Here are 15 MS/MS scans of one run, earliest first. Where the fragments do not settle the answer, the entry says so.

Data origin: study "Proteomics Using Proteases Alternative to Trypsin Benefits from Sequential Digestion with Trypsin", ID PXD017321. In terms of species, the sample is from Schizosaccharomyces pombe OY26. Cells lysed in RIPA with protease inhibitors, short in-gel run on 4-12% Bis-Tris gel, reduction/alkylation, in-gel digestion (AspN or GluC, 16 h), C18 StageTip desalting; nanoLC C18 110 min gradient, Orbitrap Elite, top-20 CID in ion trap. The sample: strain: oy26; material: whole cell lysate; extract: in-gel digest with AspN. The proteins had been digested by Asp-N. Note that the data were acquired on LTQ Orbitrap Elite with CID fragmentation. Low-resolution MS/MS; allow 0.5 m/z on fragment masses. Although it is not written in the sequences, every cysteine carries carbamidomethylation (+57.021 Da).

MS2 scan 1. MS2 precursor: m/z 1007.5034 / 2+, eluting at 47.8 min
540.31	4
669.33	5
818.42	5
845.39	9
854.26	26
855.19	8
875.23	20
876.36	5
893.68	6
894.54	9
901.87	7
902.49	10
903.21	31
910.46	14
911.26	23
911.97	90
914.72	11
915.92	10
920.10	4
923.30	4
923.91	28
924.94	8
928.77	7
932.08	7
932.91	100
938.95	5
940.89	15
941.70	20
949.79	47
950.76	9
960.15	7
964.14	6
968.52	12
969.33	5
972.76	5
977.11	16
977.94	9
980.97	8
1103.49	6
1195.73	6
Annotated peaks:
  818.42 y_6
  1103.49 y_9 +GVE
  949.79 y_16 2+
  910.46 b_8
  1195.73 b_11 +GVE
  932.91 b_16 2+
  845.39 y_14 2+ or b_15-H2O 2+
Best candidate: DAHKSELEGVEEARRRM isolated at M+1
How sure: 0.90
Elemental formula: C81H137N29O29S | Intensity explained: 30% | Protein match: Probable 26S proteasome regulatory subunit rpn3 (rpn3, O42897) | Position in protein: 462-478

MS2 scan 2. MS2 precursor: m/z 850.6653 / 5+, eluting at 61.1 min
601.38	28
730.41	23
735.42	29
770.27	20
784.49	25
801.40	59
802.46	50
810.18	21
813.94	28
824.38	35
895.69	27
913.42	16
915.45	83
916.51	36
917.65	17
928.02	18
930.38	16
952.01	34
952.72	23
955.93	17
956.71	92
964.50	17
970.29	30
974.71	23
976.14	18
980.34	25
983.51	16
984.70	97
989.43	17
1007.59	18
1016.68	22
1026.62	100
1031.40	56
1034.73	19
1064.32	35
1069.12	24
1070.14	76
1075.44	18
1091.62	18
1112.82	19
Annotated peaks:
  601.38 y_5
  730.41 y_6 +E
  801.40 y_7 +A
  915.45 y_8 +N
  1091.62 y_21 2+
  813.94 y_23 3+ +EK
  970.29 b_16 2+
  784.49 y_7-NH3
  983.51 y_27 3+ or b_27 3+
  916.51 y_8 M+1
Best candidate: DAKINEAKKRFNEHKEKLGAIRGGGSLQEKNAELRAEL isolated at M+1
How sure: 0.85
Elemental formula: C182H307N59O58 | Intensity explained: 26% | Protein match: Uncharacterized protein C458.02c (SPAC458.02c, Q9P3W6) | Position in protein: 22-59

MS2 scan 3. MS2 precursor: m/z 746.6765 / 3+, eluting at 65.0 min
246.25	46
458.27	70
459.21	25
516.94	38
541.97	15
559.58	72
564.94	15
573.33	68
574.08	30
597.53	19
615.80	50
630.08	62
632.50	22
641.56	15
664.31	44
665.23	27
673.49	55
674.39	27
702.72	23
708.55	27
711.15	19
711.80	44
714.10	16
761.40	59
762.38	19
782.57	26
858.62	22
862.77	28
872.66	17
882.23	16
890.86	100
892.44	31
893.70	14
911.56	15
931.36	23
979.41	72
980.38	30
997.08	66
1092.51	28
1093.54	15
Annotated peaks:
  246.25 y_2 +AR
  458.27 y_4 +PD
  573.33 y_5 +D
  674.39 y_6 +T
  761.40 y_7 +S
  892.44 y_8 +M
  979.41 y_9 +S
  1092.51 y_10 +I
  862.77 y_16 2+
  931.36 y_17 2+ +H
  516.94 b_9 2+
  630.08 b_11 2+ +II
  673.49 b_12 2+ +S
  782.57 b_14 2+ +MS
  890.86 b_16 2+ +TD
  459.21 y_4 M+1
  762.38 y_7 M+1
  980.38 y_9 M+1
  1093.54 y_10 M+1
Best candidate: DNFHGRTM(ox)GIISMSTDPDAR isolated at M+1
How sure: 0.90
Alternative assignments: DN(deam)FHGRTM(ox)GIISMSTDPDAR, probability 0.10
Elemental formula: C91H145N29O33S2 | Intensity explained: 58% | Protein match: Ornithine aminotransferase car2 (car2, Q9P7L5) | Position in protein: 148-167

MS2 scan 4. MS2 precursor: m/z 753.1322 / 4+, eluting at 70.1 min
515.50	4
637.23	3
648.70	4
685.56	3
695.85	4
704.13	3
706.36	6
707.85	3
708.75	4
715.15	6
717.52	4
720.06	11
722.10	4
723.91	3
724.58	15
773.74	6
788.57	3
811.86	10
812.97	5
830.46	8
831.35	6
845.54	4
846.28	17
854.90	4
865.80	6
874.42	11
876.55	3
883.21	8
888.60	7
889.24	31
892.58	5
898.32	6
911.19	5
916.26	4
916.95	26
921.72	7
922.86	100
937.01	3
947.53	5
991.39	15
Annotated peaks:
  830.46 y_15 2+
  947.53 y_17 2+ +FS
  991.39 y_18 2+ +S
  922.86 y_25 3+
  889.24 y_24 3+ or b_24 3+
Best candidate: DKTETARLISFSNGNSEEERNSVVLRG isolated at M+1
How sure: 0.85
Elemental formula: C124H206N40O47 | Intensity explained: 41% | Protein match: Vigilin 1 (vgl1, O59810) | Position in protein: 1002-1028

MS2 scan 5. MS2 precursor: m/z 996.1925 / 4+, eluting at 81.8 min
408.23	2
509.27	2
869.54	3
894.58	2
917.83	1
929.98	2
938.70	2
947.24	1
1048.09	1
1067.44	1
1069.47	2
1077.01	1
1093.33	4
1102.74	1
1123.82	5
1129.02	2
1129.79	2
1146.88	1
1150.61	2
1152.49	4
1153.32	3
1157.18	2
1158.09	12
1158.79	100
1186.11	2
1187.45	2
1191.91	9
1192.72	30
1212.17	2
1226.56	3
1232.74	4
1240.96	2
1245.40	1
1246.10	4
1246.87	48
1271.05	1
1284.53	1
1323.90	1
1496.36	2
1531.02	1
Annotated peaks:
  869.54 y_14 2+
  1158.09 y_31 3+
  1191.91 y_32 3+ +T
  509.27 b_4
  1187.45 y_10-H2O
Best candidate: DEYTPVDTASSGINQYSTEKGKFTRPSDEYESEYS isolated at M+1
How sure: 0.60

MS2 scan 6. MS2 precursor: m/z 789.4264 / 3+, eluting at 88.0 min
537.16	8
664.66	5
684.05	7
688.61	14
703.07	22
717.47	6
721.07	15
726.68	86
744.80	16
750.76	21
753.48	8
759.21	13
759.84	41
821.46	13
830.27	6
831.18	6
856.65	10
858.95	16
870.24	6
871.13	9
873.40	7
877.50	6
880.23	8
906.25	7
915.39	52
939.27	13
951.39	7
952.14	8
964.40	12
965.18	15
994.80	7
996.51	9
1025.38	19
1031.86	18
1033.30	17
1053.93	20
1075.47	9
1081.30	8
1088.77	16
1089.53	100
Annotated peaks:
  858.95 y_16 2+
  915.39 y_17 2+ +I
  965.18 y_18 2+ +V
  537.16 b_5
  753.48 b_14 2+
  952.14 b_17 2+ +RQL
  1053.93 b_19 2+ +FG
  1089.53 b_20 2+ +A
  759.84 b_21 3+ +V
  821.46 y_15-H2O 2+
  1088.77 y_20-H2O 2+
  1025.38 b_18 2+ or y_19-NH3 2+
Best candidate: DGQHVIGARN(deam)TLLERQLFGAVA
How sure: 0.65
Alternative assignments: DGQHVIGARNTLLERQ(deam)LFGAVA, probability 0.25
Protein match: ATP-dependent RNA helicase ded1 (ded1, O13370) | Position in protein: 118-139

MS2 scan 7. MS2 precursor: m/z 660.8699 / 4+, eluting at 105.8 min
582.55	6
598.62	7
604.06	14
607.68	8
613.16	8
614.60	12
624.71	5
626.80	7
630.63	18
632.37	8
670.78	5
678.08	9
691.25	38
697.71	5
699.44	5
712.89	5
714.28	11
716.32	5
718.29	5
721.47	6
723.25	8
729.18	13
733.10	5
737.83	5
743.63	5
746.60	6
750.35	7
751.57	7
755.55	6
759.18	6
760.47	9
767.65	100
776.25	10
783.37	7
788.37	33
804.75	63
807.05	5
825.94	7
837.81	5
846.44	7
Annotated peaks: none made
Best candidate: unidentified

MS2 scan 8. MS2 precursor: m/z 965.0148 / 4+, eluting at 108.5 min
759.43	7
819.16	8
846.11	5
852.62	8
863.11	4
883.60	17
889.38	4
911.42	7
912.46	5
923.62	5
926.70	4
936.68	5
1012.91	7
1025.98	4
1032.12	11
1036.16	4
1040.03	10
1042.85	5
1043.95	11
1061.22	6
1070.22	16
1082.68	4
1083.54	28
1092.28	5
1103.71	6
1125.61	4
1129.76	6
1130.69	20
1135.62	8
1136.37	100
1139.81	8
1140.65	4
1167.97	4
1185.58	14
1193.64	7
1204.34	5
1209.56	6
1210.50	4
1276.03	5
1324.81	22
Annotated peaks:
  1040.03 y_18 2+
  1083.54 y_19 2+ +S
  1204.34 y_22 2+ +GAI
  1324.81 y_25 2+ +PGS
  883.60 y_25 3+
  1032.12 y_29 3+
  1070.22 y_30 3+ +N
  1136.37 y_32 3+ +PT
Best candidate: DSTFPTNGKFLPGSGAISYPLIFSTGRQ(deam)PKILGKPY isolated at M+1
How sure: 0.50
Alternative assignments: DSTFPTN(deam)GKFLPGSGAISYPLIFSTGRQPKILGKPY isolated at M+1, probability 0.35
Protein match: 4-nitrophenylphosphatase (pho2, Q00472) | Position in protein: 187-222

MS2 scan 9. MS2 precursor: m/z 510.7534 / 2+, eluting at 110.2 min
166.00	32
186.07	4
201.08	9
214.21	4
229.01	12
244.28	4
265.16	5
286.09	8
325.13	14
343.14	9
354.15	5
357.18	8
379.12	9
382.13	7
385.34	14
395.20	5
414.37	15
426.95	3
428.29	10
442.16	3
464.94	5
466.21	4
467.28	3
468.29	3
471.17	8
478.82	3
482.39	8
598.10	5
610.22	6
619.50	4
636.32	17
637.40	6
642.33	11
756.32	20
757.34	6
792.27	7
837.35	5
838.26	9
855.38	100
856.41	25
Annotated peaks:
  166.00 y_1 +F
  265.16 y_2 +V
  379.12 y_3 +N
  636.32 y_6 +GAQ(deam)
  792.27 y_8 +GV
  229.01 b_2 +DI
  286.09 b_3 +G
  385.34 b_4 +V
  442.16 b_5 +G
  642.33 b_7 +AQ(deam)
  756.32 b_8 +N
  855.38 b_9 +V
  837.35 b_9-H2O
  838.26 b_9-NH3
  201.08 a_2
  357.18 a_4
  637.40 y_6 M+1
  757.34 b_8 M+1
  856.41 b_9 M+1
Best candidate: DIGVGAQ(deam)NVF
How sure: 0.95
Elemental formula: C45H69N11O16 | Mass error: -0.1 ppm | Intensity explained: 70% | Protein match: Triosephosphate isomerase (tpi1, P07669) | Position in protein: 58-67

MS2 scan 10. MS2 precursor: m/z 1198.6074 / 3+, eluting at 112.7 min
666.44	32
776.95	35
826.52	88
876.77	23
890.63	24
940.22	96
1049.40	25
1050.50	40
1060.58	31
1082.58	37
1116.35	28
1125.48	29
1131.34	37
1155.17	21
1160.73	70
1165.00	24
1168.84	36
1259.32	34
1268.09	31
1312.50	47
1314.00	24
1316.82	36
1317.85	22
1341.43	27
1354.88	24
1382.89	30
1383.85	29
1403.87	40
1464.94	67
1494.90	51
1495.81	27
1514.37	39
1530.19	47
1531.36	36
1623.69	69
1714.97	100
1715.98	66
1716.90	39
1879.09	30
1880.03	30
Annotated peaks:
  1060.58 y_9
  1131.34 y_10 +A
  1316.82 y_12 +GK
  1714.97 y_16
  1382.89 y_26 2+
  666.44 b_6
  890.63 b_16 2+
  1879.09 b_17 +V
  940.22 b_17 2+
  1530.19 b_29 2+
  1168.84 b_32 3+ +WQM
  1116.35 y_31-H2O 3+
  1082.58 b_20 2+ or b_30 3+
  1317.85 y_12 M+1
  1715.98 y_16 M+1
  1880.03 b_17 M+1
Best candidate: DLPLKVYGPECHISGIVPMGLGKAPVEAEWQMA isolated at M+1
How sure: 0.90
Elemental formula: C162H254N40O46S3 | Intensity explained: 42% | Protein match: Probable ATP-citrate synthase subunit 2 (SPAC22A12.16, O13907) | Position in protein: 460-492

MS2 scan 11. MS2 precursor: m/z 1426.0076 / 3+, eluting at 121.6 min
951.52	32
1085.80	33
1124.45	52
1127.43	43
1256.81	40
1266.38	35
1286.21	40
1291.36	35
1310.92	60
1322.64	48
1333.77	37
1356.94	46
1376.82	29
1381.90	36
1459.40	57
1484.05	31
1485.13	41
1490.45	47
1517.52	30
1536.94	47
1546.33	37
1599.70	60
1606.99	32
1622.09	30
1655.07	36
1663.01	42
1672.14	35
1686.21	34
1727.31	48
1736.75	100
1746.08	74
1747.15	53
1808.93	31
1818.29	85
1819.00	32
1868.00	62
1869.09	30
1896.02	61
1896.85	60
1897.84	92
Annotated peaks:
  1746.08 y_15
  1663.01 y_29 2+
  1310.92 y_34 3+
  951.52 b_8
  1085.80 b_19 2+
  1818.29 b_31 2+
  1896.02 b_33 2+ +VG
  1376.82 b_36 3+ +HSI
  1736.75 y_30 2+ or b_30 2+
  1747.15 y_15 M+1
Best candidate: DDDHPSHFGPLYGVGFELWTMQPNIRFSNIYVGHSIE isolated at M+1
How sure: 0.55

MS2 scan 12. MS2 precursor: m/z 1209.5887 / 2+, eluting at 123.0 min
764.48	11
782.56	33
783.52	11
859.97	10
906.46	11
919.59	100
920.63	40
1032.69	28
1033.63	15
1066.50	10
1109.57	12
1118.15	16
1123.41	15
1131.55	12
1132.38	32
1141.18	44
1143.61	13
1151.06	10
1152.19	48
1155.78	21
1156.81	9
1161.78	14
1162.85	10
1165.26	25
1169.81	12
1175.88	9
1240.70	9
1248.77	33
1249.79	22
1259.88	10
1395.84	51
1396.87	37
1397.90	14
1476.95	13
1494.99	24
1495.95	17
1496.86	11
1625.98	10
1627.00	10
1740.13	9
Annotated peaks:
  919.59 y_7
  1032.69 y_8 +I
  1161.78 y_9 +E
  1248.77 y_10 +S
  1395.84 y_11 +F
  1494.99 y_12 +V
  1625.98 y_13 +M
  1740.13 y_14 +N
  1476.95 y_12-H2O
  906.46 b_8-NH3
  764.48 a_7
  920.63 y_7 M+1
  1033.63 y_8 M+1
  1162.85 y_9 M+1
  1249.79 y_10 M+1
  1396.87 y_11 M+1
  1495.95 y_12 M+1
  1627.00 y_13 M+1
Best candidate: DTANEFNMVFSEIPLRLFHH isolated at M+1
How sure: 0.90
Elemental formula: C110H161N29O31S | Intensity explained: 54% | Protein match: Bifunctional purine biosynthesis protein ade10 (ade10, O74928) | Position in protein: 566-585

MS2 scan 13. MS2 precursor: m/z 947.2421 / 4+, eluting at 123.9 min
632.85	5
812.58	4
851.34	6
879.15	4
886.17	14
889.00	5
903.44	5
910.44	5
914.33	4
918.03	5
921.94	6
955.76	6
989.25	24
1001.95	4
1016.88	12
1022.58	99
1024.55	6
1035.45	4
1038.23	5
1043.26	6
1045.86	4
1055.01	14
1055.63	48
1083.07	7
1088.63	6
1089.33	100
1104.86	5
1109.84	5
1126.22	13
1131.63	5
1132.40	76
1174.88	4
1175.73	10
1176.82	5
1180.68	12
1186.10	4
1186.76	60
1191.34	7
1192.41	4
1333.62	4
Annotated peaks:
  1175.73 y_9
  1055.63 y_26 3+
  1089.33 y_27 3+ +T
  1132.40 y_28 3+ +E
  1186.76 y_29 3+ +Y
  1022.58 b_9
  903.44 b_8-H2O
Best candidate: DLYETVTVTQAVIFCNTRRKVDWLTEQLTER isolated at M+1
How sure: 0.85
Elemental formula: C166H266N46O53S | Intensity explained: 64% | Protein match: ATP-dependent RNA helicase eIF4A (tif1, P47943) | Position in protein: 251-281

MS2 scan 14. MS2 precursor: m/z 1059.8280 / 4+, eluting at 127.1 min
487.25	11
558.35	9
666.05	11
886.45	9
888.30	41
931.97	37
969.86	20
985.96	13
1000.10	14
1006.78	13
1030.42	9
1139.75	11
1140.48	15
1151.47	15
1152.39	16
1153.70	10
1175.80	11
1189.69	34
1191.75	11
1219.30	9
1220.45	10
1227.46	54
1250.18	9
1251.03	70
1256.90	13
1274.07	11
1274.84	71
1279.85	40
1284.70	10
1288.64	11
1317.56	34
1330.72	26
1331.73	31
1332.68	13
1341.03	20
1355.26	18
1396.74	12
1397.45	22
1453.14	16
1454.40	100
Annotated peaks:
  487.25 y_4
  558.35 y_5 +A
  1331.73 y_12
  1274.07 y_23 2+
  1330.72 y_24 2+ +L
  1191.75 b_21 2+
  1396.74 b_25 2+
  931.97 b_25 3+
  1453.14 b_26 2+ +I
  1189.69 b_32 3+
  1251.03 b_34 3+ +LA
  1227.46 y_33 3+ or b_33 3+
  1332.68 y_12 M+1
Best candidate: VEAEQVHQSLRSLVLSYAHFSPSILIPASQ(deam)YLLAAQLR
How sure: 0.25
Alternative assignments: VEAEQVHQSLRSLVLSYAHFSPSILIPASQYLLAAQLR isolated at M+1, probability 0.20

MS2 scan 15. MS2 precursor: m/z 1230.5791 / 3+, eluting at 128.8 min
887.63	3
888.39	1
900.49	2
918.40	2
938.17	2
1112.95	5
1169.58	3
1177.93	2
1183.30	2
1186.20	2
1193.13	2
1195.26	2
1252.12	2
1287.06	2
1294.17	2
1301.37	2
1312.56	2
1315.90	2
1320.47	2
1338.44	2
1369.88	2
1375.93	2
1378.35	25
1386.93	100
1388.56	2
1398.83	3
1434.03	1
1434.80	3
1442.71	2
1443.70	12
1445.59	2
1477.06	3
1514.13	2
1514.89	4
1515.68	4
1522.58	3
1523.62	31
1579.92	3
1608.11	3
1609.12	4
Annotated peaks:
  1112.95 y_19 2+
  1169.58 y_20 2+ +I
  1338.44 y_23 2+ +SSY
  1386.93 y_24 2+ +P
  1443.70 y_25 2+ +I
  1523.62 y_26 2+ +C
  1579.92 y_27 2+ +I
Best candidate: DEETGICIPSSYISYVTPIMSPKLWSEARNMN(deam)
How sure: 0.20
Alternative assignments: DEETGICIPSSYISYVTPIMSPKLWSEARN(deam)MN, probability 0.15